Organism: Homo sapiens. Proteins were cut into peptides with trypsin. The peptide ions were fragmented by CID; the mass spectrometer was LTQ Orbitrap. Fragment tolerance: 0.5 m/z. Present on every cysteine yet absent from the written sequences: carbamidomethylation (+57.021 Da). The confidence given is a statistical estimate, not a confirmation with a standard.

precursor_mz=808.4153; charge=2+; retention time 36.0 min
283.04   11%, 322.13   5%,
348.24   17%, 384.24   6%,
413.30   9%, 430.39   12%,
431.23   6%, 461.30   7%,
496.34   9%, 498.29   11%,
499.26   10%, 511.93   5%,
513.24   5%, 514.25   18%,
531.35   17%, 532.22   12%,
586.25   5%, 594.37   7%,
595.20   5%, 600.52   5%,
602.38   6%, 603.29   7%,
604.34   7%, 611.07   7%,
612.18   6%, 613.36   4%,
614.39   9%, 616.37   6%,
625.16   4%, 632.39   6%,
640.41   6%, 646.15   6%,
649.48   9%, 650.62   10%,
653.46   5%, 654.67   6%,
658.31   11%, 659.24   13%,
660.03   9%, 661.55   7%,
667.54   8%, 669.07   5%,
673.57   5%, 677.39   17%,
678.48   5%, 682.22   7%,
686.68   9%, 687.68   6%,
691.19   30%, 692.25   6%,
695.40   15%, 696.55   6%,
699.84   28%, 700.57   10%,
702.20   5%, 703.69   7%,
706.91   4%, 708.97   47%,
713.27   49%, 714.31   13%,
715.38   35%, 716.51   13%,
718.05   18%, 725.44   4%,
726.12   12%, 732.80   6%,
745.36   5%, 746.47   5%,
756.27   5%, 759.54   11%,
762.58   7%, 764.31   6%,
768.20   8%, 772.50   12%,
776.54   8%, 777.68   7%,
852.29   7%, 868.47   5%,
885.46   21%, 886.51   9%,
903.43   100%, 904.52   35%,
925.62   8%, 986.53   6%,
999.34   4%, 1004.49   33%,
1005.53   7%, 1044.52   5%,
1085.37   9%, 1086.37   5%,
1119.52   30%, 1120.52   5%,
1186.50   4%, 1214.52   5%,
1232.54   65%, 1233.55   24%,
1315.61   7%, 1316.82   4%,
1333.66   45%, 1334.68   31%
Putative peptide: STKLTCLVTDLTTY - very high, 99%
Modifications: only the fixed ones
Explained intensity: 50%
Peak labels: 283.04 -> y2, 384.24 -> y3, 413.30 -> b4-NH3, 513.24 -> b5-H2O, 514.25 -> b5-NH3, 531.35 -> b5, 691.19 -> b6, 692.25 -> b6 13C, 713.27 -> y6, 714.31 -> y6 13C, 718.05 -> b13++, 885.46 -> b8-H2O, 886.51 -> b8-H2O 13C, 903.43 -> b8, 904.52 -> b8 13C, 986.53 -> b9-H2O, 1004.49 -> b9, 1005.53 -> b9 13C, 1085.37 -> y9, 1086.37 -> y9 13C, 1119.52 -> b10, 1120.52 -> b10 13C, 1186.50 -> y10, 1214.52 -> b11-H2O, 1232.54 -> b11, 1233.55 -> b11 13C, 1315.61 -> b12-H2O, 1333.66 -> b12, 1334.68 -> b12 13C